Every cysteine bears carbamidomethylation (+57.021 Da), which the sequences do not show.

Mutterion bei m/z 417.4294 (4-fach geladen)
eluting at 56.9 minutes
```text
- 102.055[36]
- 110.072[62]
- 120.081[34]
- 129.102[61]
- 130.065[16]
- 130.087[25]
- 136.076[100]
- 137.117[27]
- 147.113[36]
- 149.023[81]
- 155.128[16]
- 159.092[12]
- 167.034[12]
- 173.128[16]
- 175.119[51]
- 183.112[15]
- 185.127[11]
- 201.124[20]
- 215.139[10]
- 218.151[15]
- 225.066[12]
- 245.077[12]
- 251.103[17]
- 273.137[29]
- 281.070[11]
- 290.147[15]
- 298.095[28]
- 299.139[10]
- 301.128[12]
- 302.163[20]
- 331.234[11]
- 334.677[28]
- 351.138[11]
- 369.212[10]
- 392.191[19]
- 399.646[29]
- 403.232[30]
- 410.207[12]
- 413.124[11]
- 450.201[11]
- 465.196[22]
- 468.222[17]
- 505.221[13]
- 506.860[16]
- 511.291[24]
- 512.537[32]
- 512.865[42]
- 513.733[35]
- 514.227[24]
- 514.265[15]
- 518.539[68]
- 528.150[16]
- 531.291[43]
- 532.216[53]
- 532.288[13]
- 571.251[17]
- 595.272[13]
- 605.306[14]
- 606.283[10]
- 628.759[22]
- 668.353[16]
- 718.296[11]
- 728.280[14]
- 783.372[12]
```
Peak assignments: y1+ +R at 175.119; y2+ +D at 290.147; y3+ +L at 403.232; y4+ +Q at 531.291; y5+ +H at 668.353; y5++ at 334.677; y6+ +D at 783.372; y6++ at 392.191; y8++ +NE at 513.733; y9++ +N(deam) at 571.251; y10++ +D at 628.759; y11+++ +H at 465.196; y12+++ +C at 518.539; y4-NH3+ at 514.265; y8-NH3++ at 505.221; internal CHD at 413.124; internal CHDN(deam) at 528.150; immonium E at 102.055; immonium H at 110.072
Best candidate: LCHDN(deam)NEDHQLDR
Match probability: 0.65
Not ruled out: LCHDNN(deam)EDHQLDR - 0.35
Species: Homo sapiens
Neutral mass: 1665.688 Da

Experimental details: Sampled organism(s): Homo sapiens. The sample: material: prostate tissue, FFPE radical prostatectomy; extract: whole cell protein extract, FASP digest; method: super-SILAC spike-in, SAX fractionation, Q Exactive. Proteins were cut into peptides with trypsin. Acquired with HCD fragmentation.